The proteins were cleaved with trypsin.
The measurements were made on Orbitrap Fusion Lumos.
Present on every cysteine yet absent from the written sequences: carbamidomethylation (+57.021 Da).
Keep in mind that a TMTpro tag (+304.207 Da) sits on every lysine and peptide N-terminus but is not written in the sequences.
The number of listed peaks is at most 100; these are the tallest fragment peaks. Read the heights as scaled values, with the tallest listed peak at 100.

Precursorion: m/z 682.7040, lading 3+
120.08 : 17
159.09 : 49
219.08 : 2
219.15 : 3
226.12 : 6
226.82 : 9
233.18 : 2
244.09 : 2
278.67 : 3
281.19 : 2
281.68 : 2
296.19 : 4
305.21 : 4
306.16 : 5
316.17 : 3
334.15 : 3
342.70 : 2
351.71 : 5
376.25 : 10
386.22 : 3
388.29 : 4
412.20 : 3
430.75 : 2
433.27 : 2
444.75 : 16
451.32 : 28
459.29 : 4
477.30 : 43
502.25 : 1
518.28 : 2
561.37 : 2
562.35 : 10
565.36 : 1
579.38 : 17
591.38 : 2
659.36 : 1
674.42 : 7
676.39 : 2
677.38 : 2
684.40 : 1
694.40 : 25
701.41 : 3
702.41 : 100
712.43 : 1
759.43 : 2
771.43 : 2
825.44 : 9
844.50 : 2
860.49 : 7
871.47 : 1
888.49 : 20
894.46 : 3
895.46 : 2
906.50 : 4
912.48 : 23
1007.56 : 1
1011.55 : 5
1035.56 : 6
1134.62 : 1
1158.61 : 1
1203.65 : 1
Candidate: ATPQWFVSMDQK
Assignment confidence: confident, 99%
Could also be: none in contention
Mods: only the fixed ones; Formula: C81[13C]14H146N18[15N]4O25S; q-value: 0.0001; Stretches of unproven order: P3-Q4
Ions assigned: y1 at 451.32 | y2 at 579.38 | y3 at 694.40 | y4 at 825.44 | y5 at 912.48 | y6 at 1011.55 | y7 at 1158.61 | b1 at 376.25 | b2 at 477.30 | b4 at 702.41 | b5 at 888.49 | b6 at 1035.56 | b7 at 1134.62 | y2-H2O at 561.37 | y2-NH3 at 562.35 | y2-NH3^2 at 281.68 | y3-H2O at 676.39 | y3-NH3 at 677.38 | y5-H2O at 894.46 | y5-NH3 at 895.46 | b2-H2O at 459.29 | b4-H2O at 684.40 | b5-NH3 at 871.47 | b8-H2O at 1203.65 | a4 at 674.42 | a5 at 860.49 | a6 at 1007.56 | int SM at 219.08 | int PQ at 226.12 | int DQ at 244.09 | int WF-CO at 306.16 | int WF at 334.15 | int PQW at 412.20 | immonium F at 120.08 | immonium W at 159.09 | cleaved tag at 305.21